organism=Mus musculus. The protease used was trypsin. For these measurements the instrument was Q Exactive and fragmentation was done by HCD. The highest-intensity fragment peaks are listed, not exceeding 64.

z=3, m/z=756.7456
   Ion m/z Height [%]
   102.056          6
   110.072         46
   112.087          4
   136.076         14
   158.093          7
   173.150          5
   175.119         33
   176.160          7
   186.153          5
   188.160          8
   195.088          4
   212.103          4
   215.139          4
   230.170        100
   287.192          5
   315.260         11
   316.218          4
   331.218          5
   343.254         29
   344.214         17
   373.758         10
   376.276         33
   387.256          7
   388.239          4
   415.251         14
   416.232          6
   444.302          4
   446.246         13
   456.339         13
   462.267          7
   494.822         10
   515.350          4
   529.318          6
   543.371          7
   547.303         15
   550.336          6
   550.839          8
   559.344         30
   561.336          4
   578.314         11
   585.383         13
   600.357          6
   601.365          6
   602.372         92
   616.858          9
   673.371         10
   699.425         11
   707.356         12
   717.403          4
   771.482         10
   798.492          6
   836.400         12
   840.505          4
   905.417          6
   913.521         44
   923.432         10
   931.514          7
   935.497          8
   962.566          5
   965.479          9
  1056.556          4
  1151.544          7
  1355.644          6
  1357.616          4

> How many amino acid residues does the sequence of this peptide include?
Its length is 15 residues.

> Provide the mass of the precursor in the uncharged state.
2267.215 Da = 3 × (m/z − 1.00728).

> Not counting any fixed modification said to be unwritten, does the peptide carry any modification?
Yes; a TMT 6/10/11-plex tag on the N-terminus, deamidation on Q9 and a TMT 6/10/11-plex tag on K14.

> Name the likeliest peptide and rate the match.
[TMT6plex]-NAYEESLDQ[Deamidated]LETLK[TMT6plex]R 95%

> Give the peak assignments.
[(102.056, "imm(E)"), (112.087, "imm(R-17)"), (136.076, "imm(Y)"), (158.093, "y(1)-17"), (175.119, "y(1)"), (230.170, "intact tag"), (316.218, "a(1)"), (344.214, "b(1)"), (373.758, "y(4)^2"), (387.256, "a(2)"), (415.251, "b(2)"), (494.822, "y(6)^2"), (515.350, "y(2)-17"), (550.336, "y(7)-18^2"), (550.839, "y(7)-18^2 M+1"), (559.344, "y(7)^2"), (578.314, "b(3)"), (616.858, "y(8)^2"), (707.356, "b(4)"), (836.400, "b(5)"), (905.417, "b(6)-18"), (923.432, "b(6)"), (1151.544, "b(8)")]